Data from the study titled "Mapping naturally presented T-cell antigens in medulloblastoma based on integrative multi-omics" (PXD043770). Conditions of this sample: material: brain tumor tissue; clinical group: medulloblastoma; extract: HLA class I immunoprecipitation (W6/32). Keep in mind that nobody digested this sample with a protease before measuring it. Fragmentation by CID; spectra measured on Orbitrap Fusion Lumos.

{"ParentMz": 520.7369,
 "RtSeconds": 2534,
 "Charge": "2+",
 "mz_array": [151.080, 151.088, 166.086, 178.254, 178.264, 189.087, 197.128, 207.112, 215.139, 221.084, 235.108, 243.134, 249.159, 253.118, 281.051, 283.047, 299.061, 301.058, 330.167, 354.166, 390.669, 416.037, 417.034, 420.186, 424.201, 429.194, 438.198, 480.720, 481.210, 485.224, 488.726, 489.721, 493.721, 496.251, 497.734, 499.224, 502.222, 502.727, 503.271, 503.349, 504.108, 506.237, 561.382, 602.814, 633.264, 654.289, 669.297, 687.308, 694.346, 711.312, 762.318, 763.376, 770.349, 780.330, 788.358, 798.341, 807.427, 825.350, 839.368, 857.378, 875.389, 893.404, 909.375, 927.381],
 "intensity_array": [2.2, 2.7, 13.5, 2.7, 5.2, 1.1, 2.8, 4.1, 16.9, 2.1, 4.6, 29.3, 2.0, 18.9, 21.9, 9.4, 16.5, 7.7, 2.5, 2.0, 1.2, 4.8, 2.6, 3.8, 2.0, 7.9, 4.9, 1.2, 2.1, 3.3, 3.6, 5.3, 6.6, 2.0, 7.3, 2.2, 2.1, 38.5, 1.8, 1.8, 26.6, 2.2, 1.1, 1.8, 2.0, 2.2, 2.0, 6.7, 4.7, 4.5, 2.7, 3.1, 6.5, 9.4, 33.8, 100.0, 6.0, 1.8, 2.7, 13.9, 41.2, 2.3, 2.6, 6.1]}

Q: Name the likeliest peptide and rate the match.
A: LESGHYTSF [very strong, 99%]

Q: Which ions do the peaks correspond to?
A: 166.086 y1+; 189.087 TS internal; 215.139 a2+; 235.108 y2-H2O+; 243.134 b2+; 253.118 y2+; 330.167 b3+; 354.166 y3+; 390.669 y7-H2O++; 429.194 b8-H2O++; 438.198 b8++; 499.224 y4-H2O+; 506.237 b5-H2O+; 654.289 y5+; 669.297 b6-H2O+; 687.308 b6+; 711.312 y6+; 770.349 b7-H2O+; 780.330 y7-H2O+; 788.358 b7+; 798.341 y7+; 857.378 b8-H2O+; 875.389 b8+; 909.375 y8-H2O+; 927.381 y8+

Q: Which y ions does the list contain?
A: y1, y2, y3, y5, y6, y7 and y8.

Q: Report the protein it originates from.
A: Ubiquitin carboxyl-terminal hydrolase 51 (USP51, Q70EK9), residues 661 to 669; it is shared, with other genes numbering 2.